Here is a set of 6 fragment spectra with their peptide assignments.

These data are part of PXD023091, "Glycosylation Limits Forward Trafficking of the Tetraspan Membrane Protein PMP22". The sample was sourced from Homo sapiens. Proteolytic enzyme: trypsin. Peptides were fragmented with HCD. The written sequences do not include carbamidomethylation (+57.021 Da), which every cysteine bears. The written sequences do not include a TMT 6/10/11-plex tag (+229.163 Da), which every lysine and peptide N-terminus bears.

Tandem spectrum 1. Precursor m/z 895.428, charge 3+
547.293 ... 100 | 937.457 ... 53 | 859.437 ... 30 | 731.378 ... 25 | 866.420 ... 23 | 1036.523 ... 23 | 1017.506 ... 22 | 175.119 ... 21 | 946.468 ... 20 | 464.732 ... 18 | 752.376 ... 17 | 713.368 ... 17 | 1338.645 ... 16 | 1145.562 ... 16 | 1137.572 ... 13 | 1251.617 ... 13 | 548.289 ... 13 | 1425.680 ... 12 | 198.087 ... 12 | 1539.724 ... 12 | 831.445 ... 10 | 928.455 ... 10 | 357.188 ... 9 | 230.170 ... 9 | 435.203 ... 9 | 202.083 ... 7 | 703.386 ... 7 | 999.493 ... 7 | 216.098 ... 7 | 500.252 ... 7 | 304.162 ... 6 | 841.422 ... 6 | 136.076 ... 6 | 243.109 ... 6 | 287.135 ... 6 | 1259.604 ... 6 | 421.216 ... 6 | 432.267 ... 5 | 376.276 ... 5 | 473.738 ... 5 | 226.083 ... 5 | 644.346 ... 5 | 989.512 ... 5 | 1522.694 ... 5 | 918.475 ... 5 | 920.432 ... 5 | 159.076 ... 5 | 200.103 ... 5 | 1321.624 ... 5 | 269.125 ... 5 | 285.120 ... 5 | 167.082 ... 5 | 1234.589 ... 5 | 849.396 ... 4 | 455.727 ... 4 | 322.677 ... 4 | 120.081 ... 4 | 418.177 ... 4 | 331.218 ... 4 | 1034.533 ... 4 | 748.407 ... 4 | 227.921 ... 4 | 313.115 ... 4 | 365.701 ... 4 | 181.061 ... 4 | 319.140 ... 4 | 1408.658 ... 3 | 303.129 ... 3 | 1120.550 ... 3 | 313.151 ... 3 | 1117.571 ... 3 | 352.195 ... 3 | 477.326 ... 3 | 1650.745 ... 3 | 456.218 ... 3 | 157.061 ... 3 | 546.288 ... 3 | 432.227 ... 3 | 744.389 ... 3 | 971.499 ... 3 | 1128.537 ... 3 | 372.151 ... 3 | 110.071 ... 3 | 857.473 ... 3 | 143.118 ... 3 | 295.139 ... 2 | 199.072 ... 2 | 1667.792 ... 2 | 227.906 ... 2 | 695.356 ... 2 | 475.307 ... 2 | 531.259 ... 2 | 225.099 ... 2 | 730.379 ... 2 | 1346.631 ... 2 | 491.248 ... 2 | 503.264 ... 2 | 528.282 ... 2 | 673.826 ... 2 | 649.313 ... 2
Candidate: TTDPSQSAQNSSNTVANGFLMER [99%]
Peak labels: {"120.081": "imm. F", "159.076": "internal-SA", "175.119": "y1", "198.087": "internal-SQ-18", "200.103": "internal-AQ", "202.083": "internal-NS", "216.098": "internal-SQ", "230.170": "whole tag", "243.109": "internal-QN", "285.120": "internal-SQS-18", "287.135": "y2-17", "295.139": "internal-PSQ-18", "303.129": "internal-SQS", "304.162": "y2", "313.151": "internal-PSQ", "319.140": "internal-NGF", "331.218": "b1", "418.177": "y3-17", "432.227": "internal-NGFL", "432.267": "b2", "435.203": "y3", "531.259": "y4-17", "547.293": "b3", "548.289": "y4", "644.346": "b4", "695.356": "y5", "703.386": "a5", "713.368": "b5-18", "731.378": "b5", "752.376": "y6", "831.445": "a6", "841.422": "b6-18", "849.396": "y7-17", "859.437": "b6", "866.420": "y7", "918.475": "a7", "920.432": "y8-17", "928.455": "b7-18", "937.457": "y8", "946.468": "b7", "989.512": "a8", "999.493": "b8-18", "1017.506": "b8", "1036.523": "y9", "1117.571": "a9", "1120.550": "y10-17", "1128.537": "b9-17", "1137.572": "y10", "1145.562": "b9", "1234.589": "y11-17", "1251.617": "y11", "1259.604": "b10", "1321.624": "y12-17", "1338.645": "y12", "1346.631": "b11", "1408.658": "y13-17", "1425.680": "y13", "1522.694": "y14-17", "1539.724": "y14", "1650.745": "y15-17", "1667.792": "y15"}

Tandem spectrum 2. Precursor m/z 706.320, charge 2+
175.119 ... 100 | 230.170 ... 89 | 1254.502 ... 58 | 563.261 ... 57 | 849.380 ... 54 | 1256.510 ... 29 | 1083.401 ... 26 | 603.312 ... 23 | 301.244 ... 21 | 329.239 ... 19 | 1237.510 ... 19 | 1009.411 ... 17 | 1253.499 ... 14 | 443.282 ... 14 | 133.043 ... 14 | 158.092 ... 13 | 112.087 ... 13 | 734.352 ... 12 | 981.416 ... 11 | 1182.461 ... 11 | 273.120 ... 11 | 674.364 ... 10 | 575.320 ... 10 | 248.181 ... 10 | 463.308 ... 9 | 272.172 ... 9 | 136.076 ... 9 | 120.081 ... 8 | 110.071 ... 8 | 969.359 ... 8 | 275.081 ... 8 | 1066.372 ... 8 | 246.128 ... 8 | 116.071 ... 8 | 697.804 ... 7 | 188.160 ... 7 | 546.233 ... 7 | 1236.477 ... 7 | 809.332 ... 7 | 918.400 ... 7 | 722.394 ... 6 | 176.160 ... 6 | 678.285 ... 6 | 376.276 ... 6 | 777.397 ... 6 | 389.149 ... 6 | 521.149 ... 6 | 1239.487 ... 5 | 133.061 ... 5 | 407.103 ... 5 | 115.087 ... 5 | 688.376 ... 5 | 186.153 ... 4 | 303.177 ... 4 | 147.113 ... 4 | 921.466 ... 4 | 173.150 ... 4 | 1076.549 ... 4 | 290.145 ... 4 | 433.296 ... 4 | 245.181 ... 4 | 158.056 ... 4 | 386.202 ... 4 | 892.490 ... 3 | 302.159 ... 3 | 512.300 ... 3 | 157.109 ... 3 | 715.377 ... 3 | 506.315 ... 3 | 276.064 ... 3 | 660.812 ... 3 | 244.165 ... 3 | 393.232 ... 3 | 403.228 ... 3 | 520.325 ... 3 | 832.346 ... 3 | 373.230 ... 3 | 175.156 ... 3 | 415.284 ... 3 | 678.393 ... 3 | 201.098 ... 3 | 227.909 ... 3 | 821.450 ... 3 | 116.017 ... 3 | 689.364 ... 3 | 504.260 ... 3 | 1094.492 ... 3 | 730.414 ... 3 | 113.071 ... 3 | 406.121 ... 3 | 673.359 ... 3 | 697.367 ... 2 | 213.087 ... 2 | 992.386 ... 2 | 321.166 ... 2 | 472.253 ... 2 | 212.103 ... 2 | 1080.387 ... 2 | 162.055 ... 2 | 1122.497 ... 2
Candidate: VNCMDCLDR [99%]
Peak labels: {"112.087": "imm. R-17", "133.043": "imm. C(cam)", "157.109": "y1-18", "158.092": "y1-17", "175.119": "y1", "230.170": "whole tag", "273.120": "y2-17", "275.081": "internal-NC", "276.064": "internal-DC", "290.145": "y2", "301.244": "a1", "329.239": "b1", "386.202": "y3-17", "389.149": "internal-DCL", "403.228": "y3", "406.121": "internal-NCM", "407.103": "internal-CMD", "415.284": "a2", "443.282": "b2", "521.149": "internal-NCMD", "546.233": "y4-17", "563.261": "y4", "575.320": "a3", "603.312": "b3", "678.285": "y5", "697.804": "prec-17(2+)", "734.352": "b4", "809.332": "y6", "832.346": "b5-17", "849.380": "b5", "969.359": "y7", "981.416": "a6", "992.386": "b6-17", "1009.411": "b6", "1066.372": "y8-17", "1083.401": "y8", "1122.497": "b7"}

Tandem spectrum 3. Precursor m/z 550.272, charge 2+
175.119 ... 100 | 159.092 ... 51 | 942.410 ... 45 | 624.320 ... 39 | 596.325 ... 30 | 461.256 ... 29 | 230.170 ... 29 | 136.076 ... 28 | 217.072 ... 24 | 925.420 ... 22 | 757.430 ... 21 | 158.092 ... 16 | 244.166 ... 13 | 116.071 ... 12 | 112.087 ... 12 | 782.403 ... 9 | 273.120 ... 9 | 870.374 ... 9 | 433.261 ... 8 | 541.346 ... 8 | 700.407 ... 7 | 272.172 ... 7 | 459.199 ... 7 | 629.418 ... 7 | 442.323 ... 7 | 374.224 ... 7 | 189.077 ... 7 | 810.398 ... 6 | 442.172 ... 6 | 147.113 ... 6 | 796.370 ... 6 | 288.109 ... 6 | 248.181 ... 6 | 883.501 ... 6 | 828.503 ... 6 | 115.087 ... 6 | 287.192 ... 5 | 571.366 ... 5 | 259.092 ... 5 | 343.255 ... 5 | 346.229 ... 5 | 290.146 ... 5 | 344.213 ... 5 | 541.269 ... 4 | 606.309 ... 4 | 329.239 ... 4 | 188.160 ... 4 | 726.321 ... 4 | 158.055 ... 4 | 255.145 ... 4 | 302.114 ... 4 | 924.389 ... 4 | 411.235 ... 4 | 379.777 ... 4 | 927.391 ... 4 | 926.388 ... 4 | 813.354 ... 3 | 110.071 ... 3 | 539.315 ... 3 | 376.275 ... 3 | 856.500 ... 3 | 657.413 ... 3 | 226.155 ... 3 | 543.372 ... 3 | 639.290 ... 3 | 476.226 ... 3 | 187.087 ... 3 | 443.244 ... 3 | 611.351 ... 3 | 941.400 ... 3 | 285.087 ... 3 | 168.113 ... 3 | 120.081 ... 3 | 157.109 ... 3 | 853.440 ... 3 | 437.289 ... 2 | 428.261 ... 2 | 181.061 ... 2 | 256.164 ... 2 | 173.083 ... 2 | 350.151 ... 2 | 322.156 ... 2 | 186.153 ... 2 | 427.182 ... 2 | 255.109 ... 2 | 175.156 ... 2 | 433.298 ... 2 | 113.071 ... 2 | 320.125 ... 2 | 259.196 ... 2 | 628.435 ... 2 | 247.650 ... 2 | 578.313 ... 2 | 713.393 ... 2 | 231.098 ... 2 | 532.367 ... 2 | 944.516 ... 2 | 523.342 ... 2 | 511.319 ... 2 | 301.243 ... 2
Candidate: GSSYWDR [99%]
Peak labels: {"112.087": "imm. R-17", "136.076": "imm. Y", "157.109": "y1-18", "158.092": "y1-17", "159.092": "imm. W", "175.119": "y1", "230.170": "whole tag", "259.196": "a1", "273.120": "y2-17", "287.192": "b1", "290.146": "y2", "302.114": "internal-WD", "322.156": "internal-YW-28", "346.229": "a2", "350.151": "internal-YW", "374.224": "b2", "433.261": "a3", "443.244": "b3-18", "459.199": "y3-17", "461.256": "b3", "476.226": "y3", "541.269": "prec-18(2+)", "596.325": "a4", "606.309": "b4-18", "624.320": "b4", "639.290": "y4", "726.321": "y5", "782.403": "a5", "810.398": "b5", "813.354": "y6", "925.420": "b6"}

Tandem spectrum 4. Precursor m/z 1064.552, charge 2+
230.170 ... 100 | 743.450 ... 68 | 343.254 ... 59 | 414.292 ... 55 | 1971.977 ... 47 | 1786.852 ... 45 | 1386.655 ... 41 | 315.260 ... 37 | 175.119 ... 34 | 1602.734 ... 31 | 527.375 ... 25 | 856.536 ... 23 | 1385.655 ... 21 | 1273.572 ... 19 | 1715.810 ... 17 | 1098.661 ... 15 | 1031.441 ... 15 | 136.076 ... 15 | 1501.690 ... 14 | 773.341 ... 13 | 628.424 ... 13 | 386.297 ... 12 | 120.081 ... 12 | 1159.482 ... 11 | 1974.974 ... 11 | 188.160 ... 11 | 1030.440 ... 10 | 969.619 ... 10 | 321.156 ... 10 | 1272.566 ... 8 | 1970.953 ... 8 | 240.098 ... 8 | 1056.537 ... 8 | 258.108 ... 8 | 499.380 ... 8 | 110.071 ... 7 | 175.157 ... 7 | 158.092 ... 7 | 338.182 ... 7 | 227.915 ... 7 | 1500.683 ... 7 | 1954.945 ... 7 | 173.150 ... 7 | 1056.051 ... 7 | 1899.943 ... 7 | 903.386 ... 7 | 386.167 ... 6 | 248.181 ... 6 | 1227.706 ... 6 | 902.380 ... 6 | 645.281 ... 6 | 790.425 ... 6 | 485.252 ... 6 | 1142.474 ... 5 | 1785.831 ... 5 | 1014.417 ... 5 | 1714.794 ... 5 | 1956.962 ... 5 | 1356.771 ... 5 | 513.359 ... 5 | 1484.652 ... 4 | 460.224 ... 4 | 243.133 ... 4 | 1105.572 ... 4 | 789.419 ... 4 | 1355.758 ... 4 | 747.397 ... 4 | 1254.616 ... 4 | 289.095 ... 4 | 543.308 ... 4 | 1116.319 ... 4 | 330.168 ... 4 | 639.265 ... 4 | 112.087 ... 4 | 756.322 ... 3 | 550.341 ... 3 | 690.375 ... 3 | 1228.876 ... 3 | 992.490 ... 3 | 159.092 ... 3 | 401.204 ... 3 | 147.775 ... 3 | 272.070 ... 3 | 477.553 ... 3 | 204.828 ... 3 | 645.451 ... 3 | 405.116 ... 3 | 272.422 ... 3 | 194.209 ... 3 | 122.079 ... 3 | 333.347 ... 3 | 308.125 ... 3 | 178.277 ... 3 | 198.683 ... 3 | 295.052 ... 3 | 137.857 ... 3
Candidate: LALTDILEQEQCFYR [99%]
Peak labels: {"112.087": "imm. R-17", "120.081": "imm. F", "136.076": "imm. Y", "158.092": "y1-17", "175.119": "y1", "230.170": "whole tag", "240.098": "internal-EQ-18", "243.133": "internal-LE", "258.108": "internal-EQ", "289.095": "internal-QC", "315.260": "a1", "321.156": "y2-17", "330.168": "internal-LTD", "338.182": "y2", "343.254": "b1", "386.167": "internal-QEQ", "386.297": "a2", "401.204": "internal-ALTD", "414.292": "b2", "485.252": "y3", "499.380": "a3", "527.375": "b3", "628.424": "b4", "645.281": "y4", "743.450": "b5", "773.341": "y5", "856.536": "b6", "902.380": "y6", "903.386": "y6+i", "969.619": "b7", "1030.440": "y7", "1098.661": "b8", "1159.482": "y8", "1272.566": "y9", "1355.758": "b10", "1356.771": "b10+i", "1385.655": "y10", "1500.683": "y11", "1714.794": "y13", "1785.831": "y14"}

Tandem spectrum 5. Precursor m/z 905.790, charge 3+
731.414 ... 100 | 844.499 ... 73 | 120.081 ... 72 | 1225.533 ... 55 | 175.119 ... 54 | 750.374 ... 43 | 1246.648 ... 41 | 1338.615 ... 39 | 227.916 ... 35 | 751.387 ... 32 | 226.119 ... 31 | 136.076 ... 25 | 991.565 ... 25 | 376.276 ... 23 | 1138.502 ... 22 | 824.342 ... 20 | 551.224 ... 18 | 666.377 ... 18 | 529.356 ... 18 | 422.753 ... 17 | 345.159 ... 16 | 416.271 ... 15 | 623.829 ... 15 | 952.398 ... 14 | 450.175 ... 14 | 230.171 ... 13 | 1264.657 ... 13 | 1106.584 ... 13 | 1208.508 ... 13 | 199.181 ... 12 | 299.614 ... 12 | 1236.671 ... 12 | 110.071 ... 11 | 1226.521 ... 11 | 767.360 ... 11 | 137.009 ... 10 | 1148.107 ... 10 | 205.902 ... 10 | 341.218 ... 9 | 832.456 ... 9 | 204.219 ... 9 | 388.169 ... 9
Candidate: SVISDIFDGTIISSVQCLTCDR [99%]
Peak labels: {"120.081": "imm. F", "175.119": "y1", "230.171": "whole tag", "416.271": "b2", "450.175": "y3", "529.356": "b3", "551.224": "y4", "731.414": "b5", "824.342": "y6", "844.499": "b6", "952.398": "y7", "991.565": "b7", "1106.584": "b8", "1138.502": "y9", "1208.508": "y10-17", "1225.533": "y10", "1236.671": "a10", "1246.648": "b10-18", "1264.657": "b10", "1338.615": "y11"}

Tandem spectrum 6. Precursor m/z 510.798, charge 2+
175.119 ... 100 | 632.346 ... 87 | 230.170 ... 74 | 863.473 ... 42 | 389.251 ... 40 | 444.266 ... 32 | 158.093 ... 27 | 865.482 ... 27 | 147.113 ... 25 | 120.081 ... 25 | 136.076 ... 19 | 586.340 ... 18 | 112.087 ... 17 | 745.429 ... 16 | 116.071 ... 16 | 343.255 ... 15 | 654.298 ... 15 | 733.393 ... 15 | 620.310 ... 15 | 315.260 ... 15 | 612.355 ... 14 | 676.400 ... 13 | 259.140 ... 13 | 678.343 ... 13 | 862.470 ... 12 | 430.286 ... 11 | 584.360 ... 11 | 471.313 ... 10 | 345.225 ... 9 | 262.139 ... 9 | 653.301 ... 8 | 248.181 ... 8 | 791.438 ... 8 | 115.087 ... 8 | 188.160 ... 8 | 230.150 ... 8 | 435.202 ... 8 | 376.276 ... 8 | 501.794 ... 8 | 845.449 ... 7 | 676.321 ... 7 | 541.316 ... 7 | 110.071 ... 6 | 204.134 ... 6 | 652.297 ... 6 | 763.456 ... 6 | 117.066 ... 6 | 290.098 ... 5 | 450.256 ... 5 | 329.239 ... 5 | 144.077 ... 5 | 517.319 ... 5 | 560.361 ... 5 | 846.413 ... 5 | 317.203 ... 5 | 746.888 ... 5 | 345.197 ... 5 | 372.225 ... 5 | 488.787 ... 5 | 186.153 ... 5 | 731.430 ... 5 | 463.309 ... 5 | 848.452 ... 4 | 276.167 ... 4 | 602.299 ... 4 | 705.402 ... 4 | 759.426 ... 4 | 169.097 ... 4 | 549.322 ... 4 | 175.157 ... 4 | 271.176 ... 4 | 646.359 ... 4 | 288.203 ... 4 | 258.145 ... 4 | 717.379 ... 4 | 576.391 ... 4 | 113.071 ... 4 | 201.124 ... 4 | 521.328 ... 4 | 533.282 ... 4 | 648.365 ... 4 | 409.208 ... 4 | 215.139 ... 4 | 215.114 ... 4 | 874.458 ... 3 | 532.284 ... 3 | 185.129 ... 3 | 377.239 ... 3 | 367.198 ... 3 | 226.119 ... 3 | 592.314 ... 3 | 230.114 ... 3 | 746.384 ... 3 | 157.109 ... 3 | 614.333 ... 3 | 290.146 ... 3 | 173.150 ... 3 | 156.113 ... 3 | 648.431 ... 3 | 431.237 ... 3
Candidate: LSSDLTR [95%] / ISSDLTR [5%]
Leucine and isoleucine cannot be told apart here.
Peak labels (best match): {"112.087": "imm. R-17", "157.109": "y1-18", "158.093": "y1-17", "175.119": "y1", "230.170": "whole tag", "259.140": "y2-17", "276.167": "y2", "290.098": "internal-SSD", "315.260": "a1", "343.255": "b1", "372.225": "y3-17", "389.251": "y3", "430.286": "b2", "501.794": "prec-18(2+)", "517.319": "b3", "614.333": "b4-18", "632.346": "b4", "678.343": "y6", "745.429": "b5"}